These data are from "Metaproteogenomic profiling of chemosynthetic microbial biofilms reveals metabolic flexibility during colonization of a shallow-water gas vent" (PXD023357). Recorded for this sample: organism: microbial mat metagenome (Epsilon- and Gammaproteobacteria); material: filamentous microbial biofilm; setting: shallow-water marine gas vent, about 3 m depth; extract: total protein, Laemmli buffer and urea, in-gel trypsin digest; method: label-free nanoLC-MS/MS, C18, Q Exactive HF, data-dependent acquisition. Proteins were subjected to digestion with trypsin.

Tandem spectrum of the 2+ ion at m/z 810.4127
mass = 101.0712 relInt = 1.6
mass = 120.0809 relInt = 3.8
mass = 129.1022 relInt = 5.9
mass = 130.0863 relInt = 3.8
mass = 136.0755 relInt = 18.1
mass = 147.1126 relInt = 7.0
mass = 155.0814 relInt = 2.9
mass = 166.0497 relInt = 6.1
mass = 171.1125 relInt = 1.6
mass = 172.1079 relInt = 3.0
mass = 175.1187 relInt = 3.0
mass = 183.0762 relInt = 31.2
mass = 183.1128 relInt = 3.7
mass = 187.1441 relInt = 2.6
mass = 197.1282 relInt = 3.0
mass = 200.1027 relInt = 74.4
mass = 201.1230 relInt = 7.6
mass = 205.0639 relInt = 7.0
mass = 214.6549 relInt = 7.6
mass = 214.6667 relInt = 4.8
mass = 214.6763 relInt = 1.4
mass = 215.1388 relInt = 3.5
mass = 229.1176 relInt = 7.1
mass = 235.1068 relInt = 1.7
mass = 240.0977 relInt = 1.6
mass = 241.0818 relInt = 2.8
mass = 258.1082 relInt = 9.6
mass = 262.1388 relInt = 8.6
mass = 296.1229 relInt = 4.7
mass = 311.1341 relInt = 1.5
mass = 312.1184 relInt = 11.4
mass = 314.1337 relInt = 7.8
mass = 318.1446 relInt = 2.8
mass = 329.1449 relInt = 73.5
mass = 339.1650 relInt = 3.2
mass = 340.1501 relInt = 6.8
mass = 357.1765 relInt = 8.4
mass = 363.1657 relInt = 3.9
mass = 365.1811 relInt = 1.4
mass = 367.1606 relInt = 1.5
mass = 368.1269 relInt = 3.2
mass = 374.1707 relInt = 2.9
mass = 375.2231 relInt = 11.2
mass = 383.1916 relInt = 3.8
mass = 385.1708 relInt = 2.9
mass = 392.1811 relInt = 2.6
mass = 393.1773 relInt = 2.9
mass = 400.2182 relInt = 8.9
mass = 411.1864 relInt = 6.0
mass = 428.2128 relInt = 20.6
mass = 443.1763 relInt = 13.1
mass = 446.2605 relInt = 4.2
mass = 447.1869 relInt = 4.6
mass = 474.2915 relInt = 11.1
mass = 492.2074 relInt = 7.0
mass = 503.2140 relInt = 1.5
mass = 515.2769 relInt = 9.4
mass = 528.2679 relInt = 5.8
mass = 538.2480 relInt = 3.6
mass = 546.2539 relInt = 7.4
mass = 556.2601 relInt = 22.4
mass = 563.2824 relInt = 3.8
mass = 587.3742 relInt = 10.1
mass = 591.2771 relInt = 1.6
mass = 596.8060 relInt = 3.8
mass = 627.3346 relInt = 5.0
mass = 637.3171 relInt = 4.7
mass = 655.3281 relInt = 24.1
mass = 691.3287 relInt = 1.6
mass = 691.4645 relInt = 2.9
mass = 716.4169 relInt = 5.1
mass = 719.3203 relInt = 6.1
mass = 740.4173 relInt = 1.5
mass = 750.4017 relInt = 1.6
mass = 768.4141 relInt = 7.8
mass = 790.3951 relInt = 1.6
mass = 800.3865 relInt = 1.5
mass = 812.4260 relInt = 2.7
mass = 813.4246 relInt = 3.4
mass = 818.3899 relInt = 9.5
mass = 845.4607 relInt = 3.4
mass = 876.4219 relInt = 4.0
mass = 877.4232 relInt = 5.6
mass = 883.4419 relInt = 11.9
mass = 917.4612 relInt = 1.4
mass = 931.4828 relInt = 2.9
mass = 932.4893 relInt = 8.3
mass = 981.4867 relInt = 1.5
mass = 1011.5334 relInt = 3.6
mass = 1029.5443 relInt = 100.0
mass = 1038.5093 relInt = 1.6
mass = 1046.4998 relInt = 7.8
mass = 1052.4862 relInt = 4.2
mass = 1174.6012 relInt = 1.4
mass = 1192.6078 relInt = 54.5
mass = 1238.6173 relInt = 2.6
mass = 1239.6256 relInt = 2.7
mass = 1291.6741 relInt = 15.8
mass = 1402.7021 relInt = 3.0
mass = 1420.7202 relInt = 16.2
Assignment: AQEVYPSEELVLDK, probability 99%
Modifications: none
Elemental formula: C72H114N16O26
Mass error: +1.1 ppm
Matched intensity: 75%
Bonds covered: 12 of 13
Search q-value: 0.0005
Fragment assignments: 101.0712 (imm(Q)); 129.1022 (y1-H2O); 130.0863 (y1-NH3); 136.0755 (imm(Y)); 147.1126 (y1); 172.1079 (a2); 183.0762 (b2-NH3); 200.1027 (b2); 201.1230 (EV-CO internal); 229.1176 (EV internal); 240.0977 (QE-H2O internal); 258.1082 (QE internal); 262.1388 (y2); 296.1229 (PSE-H2O internal); 311.1341 (b3-H2O); 312.1184 (b3-NH3); 314.1337 (PSE internal); 329.1449 (b3); 339.1650 (QEV-H2O internal); 357.1765 (QEV internal); 374.1707 (EVY-H2O internal); 375.2231 (y3); 392.1811 (EVY internal); 400.2182 (a4); 411.1864 (b4-NH3); 428.2128 (b4); 443.1763 (PSEE internal); 474.2915 (y4); 515.2769 (y9^2+); 556.2601 (PSEEL internal); 563.2824 (a5); 587.3742 (y5); 591.2771 (b5); 596.8060 (y10^2+); 655.3281 (PSEELV internal); 716.4169 (y6); 845.4607 (y7); 932.4893 (y8); 1011.5334 (y9-H2O); 1029.5443 (y9); 1174.6012 (y10-H2O); 1192.6078 (y10); 1291.6741 (y11); 1402.7021 (y12-H2O); 1420.7202 (y12)